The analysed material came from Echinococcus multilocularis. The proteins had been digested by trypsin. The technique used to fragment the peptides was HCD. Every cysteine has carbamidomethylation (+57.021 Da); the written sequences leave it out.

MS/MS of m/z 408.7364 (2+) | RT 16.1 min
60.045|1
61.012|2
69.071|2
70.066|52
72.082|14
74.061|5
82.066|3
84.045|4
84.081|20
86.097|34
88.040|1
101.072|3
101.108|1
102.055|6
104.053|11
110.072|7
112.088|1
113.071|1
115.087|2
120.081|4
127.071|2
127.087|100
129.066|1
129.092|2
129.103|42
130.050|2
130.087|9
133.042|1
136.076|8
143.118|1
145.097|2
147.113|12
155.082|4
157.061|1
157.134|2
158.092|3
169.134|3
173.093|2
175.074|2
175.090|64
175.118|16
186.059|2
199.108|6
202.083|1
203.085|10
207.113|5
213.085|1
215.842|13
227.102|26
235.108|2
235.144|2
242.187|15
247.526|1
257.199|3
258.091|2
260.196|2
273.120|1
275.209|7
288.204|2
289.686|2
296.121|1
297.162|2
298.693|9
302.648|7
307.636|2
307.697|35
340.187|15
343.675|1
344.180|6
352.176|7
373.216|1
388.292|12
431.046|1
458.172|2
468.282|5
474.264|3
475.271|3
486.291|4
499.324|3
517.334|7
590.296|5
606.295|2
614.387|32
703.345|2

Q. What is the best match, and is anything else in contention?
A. {"AMPELKK": "99%"}

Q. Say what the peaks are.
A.
| m/z | ion |
|---|---|
| 70.066 | immonium P |
| 84.045 | immonium E-H2O |
| 84.081 | immonium K-NH3 |
| 86.097 | immonium L/I |
| 101.108 | immonium K |
| 102.055 | immonium E |
| 104.053 | immonium M |
| 129.103 | y1-H2O |
| 130.087 | y1-NH3 |
| 147.113 | y1 |
| 175.090 | a2 |
| 199.108 | int(PE-CO) |
| 203.085 | b2 |
| 227.102 | int(PE) |
| 242.187 | int(LK) |
| 257.199 | y2-H2O |
| 275.209 | y2 |
| 298.693 | y5-H2O^2 |
| 307.697 | y5^2 |
| 340.187 | int(PEL) |
| 373.216 | y6^2 |
| 388.292 | y3 |
| 468.282 | int(PELK) |
| 499.324 | y4-H2O |
| 517.334 | y4 |
| 614.387 | y5 |

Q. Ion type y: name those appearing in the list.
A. y1, y2, y3, y4, y5 and y6.

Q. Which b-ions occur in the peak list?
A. b2.

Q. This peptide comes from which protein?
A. Malate dehydrogenase (EmuJ_001185000, A0A068Y0L2), residues 320 to 326.